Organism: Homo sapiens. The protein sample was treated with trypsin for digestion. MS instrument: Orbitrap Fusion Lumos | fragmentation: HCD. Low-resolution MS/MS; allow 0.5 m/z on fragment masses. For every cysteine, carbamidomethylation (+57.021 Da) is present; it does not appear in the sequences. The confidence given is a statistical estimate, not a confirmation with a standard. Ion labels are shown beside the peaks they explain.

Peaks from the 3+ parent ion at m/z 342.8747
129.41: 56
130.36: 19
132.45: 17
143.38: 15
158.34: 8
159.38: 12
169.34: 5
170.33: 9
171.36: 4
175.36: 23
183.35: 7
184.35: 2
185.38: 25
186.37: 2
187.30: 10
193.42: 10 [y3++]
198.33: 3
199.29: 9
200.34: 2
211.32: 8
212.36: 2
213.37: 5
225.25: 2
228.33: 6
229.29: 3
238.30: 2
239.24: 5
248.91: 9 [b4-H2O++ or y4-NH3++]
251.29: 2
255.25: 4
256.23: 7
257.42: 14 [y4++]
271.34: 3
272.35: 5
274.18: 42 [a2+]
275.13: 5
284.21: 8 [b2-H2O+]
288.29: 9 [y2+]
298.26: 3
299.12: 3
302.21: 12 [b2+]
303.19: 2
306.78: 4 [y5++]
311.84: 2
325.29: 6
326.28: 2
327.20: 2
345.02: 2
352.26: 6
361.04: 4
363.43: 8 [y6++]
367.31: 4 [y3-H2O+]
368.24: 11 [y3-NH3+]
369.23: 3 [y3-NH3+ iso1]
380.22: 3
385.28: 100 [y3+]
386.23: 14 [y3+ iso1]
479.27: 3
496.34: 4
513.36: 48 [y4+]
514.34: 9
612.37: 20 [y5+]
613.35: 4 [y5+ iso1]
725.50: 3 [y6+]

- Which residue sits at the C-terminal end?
  R = arginine.

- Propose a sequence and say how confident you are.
  DWLVKPIR (prob. 0.99)

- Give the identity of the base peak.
  The peak at m/z 385.28 is assigned to y3+, which represents the last 3 residues (PIR), charge 1+.

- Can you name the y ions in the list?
  y2, y3, y4, y5 and y6.

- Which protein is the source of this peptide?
  Titin (TTN, Q8WZ42), residues 12233 to 12240.